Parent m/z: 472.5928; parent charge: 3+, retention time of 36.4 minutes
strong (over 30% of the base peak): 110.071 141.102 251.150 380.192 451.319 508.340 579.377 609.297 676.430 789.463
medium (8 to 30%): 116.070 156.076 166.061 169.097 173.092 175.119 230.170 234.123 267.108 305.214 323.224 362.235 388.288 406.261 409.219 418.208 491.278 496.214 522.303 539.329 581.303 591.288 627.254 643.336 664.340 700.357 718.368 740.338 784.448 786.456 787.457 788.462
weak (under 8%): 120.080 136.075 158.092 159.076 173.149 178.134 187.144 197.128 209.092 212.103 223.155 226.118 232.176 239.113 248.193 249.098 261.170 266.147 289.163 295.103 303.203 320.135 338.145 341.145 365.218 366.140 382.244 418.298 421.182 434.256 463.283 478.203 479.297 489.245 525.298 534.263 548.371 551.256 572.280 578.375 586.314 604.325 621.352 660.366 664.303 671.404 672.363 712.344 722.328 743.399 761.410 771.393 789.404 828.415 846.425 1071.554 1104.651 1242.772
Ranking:
1. IHEATGMPAGK[TMTpro] [almost certain]
Chemical formula: C55[13C]7H103N15[15N]2O18S
Precursor error: +0.2 ppm
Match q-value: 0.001
Organism: Mus musculus
Order not shown by the fragments: I1-H2, T5-G6
Assignments: 508.340 y2, 579.377 y3, 609.297 b6, 110.071 immonium H, 251.150 b2, 380.192 b3, 676.430 y4, 451.319 y1, 740.338 b7, 305.214 cleaved tag, 591.288 b6-H2O, 581.303 a6, 712.344 a7, 320.135 int HEA-H2O, 534.263 b5-H2O, 338.145 int HEA, 223.155 a2, 226.118 b4++, 722.328 b7-H2O

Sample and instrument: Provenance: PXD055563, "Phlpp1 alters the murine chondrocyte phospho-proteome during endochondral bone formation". This sample is of Mus musculus origin. The sample: material: chondrocytes; extract: total protein (unenriched); fraction: 12. The protein sample was treated with trypsin for digestion. Data acquired on Orbitrap Fusion Lumos.